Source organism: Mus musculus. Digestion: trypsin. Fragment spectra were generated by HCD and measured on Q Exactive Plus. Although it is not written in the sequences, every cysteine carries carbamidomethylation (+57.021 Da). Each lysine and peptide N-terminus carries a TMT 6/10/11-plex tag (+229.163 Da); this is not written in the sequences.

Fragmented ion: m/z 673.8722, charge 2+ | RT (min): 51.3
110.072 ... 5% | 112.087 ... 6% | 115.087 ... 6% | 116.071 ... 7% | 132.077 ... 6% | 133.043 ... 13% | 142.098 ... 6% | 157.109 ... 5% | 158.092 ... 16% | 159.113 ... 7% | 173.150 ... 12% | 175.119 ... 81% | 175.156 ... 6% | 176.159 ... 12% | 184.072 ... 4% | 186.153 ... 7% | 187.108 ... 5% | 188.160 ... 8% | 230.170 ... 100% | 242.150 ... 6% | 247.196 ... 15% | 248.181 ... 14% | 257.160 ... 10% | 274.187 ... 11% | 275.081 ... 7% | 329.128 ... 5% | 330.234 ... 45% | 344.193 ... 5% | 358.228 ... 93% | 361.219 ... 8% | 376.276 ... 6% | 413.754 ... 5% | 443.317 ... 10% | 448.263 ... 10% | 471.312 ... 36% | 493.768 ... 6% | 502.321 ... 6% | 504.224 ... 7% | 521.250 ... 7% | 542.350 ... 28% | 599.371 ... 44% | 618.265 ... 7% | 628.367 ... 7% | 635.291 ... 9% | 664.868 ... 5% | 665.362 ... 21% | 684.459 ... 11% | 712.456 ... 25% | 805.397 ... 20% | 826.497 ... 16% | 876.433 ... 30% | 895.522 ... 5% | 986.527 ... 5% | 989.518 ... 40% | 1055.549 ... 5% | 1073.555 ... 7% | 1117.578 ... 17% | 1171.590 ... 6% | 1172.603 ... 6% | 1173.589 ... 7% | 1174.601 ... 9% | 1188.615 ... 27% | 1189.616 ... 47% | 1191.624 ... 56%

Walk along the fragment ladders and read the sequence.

The precursor sits at m/z 673.8722 with charge 2+, so the neutral mass is 1345.730 Da.

y series, read from the C-terminus, starting from water plus a proton (19.018):
y1 175.119: +156.101 = R
y2 274.187: +99.068 = V
y3 361.219: +87.032 = S
y4 521.250: +160.031 = C(+57.02)
y5 635.291: +114.041 = N
y7 805.397: +170.106 = possibly A + V, or G + L/I (order not shown)
y8 876.433: +71.036 = A
y9 989.518: +113.085 = L/I
Difference between MH+ and the last y ion: 357.22 = Q with the terminal +229.16

Reading the b ions from the N-terminus, with a proton (1.007) as the start:
b1 358.228: +357.221 = Q with the terminal +229.16
b2 471.312: +113.084 = L/I
b3 542.350: +71.038 = A
b4 599.371: +57.021 = G
b5 712.456: +113.085 = L/I
b6 826.497: +114.041 = N
b7 986.527: +160.030 = C(+57.02)
b8 1073.555: +87.028 = S
Between the last b ion and the whole peptide (MH+ - H2O): 255.17 = possibly R + V (order not shown)

Peptide match QLAGLNCSVR; calc. mass 1345.734 Da. The mass differences alone cannot distinguish L from I.

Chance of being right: 99%
Annotated peaks: 175.12 is y1+, 274.19 is y2+, 361.22 is y3+, 521.25 is y4+, 635.29 is y5+, 805.40 is y7+, 876.43 is y8+, 989.52 is y9+, 358.23 is b1+, 471.31 is b2+, 542.35 is b3+, 599.37 is b4+, 712.46 is b5+, 826.50 is b6+, 986.53 is b7+, 1073.56 is b8+, 157.11 is y1-H2O+, 158.09 is y1-NH3+, 257.16 is y2-NH3+, 344.19 is y3-NH3+, 504.22 is y4-NH3+, 618.27 is y5-NH3+, 1055.55 is b8-H2O+, 330.23 is a1+, 443.32 is a2+, 684.46 is a5+, 664.87 is precursor-H2O++, 665.36 is precursor-NH3++, 159.11 is int(SV-CO), 187.11 is int(SV), 242.15 is int(LAG), 275.08 is int(NC), 112.09 is imm R-NH3, 133.04 is imm C(cam), 230.17 is whole tag